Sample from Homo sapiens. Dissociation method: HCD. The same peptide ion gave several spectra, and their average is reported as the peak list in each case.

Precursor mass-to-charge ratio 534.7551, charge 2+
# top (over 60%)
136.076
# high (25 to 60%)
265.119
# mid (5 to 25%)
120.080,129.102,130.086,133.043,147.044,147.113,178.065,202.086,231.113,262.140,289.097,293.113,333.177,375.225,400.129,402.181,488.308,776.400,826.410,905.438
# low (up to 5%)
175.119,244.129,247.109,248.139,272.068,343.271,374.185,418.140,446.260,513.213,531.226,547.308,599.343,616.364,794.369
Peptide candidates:
1. YEC[+57.0215]QLIDK, probability 99%
Elemental formula: C46H73N11O16S; Theoretical neutral mass: 1067.4957 Da; Intensity explained: 81%; Order taken from the database: none
Peak labels: y1-H2O (129.10), y1-NH3 (130.09), imm. C(cam) (133.04), imm. Y (136.08), y1 (147.11), y2-H2O (244.13), y2 (262.14), a2 (265.12), int(C[+57.0215]Q) (289.10), b2 (293.11), y3 (375.23), int(EC[+57.0215]Q-H2O) (400.13), int(C[+57.0215]QL) (402.18), int(EC[+57.0215]Q) (418.14), y4 (488.31), int(EC[+57.0215]QL) (531.23), y5-NH3 (599.34), y5 (616.36), y6 (776.40), y7 (905.44)